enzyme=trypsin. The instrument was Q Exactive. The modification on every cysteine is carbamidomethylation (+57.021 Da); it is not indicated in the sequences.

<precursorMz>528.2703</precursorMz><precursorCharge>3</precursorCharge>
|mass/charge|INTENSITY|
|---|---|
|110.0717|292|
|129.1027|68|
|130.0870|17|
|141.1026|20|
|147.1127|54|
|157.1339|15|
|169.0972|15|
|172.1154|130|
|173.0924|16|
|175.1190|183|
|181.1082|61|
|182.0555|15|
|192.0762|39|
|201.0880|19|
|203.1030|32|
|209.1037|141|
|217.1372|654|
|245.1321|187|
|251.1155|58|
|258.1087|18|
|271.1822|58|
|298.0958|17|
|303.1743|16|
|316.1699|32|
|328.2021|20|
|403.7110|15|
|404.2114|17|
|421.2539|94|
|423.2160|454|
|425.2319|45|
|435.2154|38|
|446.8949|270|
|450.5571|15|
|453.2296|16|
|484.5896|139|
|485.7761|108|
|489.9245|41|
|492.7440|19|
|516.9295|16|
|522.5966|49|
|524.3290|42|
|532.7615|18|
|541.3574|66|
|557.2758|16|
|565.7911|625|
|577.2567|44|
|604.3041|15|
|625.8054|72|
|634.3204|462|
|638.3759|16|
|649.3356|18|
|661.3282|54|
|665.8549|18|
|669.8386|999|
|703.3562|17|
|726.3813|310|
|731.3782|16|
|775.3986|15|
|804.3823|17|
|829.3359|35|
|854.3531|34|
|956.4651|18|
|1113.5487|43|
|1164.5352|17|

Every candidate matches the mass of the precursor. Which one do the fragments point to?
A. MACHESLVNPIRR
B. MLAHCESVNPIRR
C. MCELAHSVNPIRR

Choice B (MLAHCESVNPIRR). Per candidate, the matched b and y ions number 6 for A, 14 for B and 7 for C.

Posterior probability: 99%
Peaks accounted for: 110.0717 immonium H, 175.1190 y1, 181.1082 internal-AH-CO, 209.1037 internal-AH, 217.1372 a2, 245.1321 b2, 271.1822 y4 2+, 298.0958 internal-HC, 316.1699 b3, 328.2021 y5 2+, 421.2539 y7 2+, 423.2160 y10 3+, 425.2319 a4, 435.2154 b4-H2O, 446.8949 y11 3+, 453.2296 b4, 484.5896 y12 3+, 485.7761 y8 2+, 522.5966 precursor-NH3 3+, 524.3290 y4-NH3, 541.3574 y4, 557.2758 y9-NH3 2+, 565.7911 y9 2+, 625.8054 y10-NH3 2+, 634.3204 y10 2+, 638.3759 y5-NH3, 661.3282 y11-NH3 2+, 669.8386 y11 2+, 726.3813 y12 2+, 829.3359 b7, 1113.5487 y9-NH3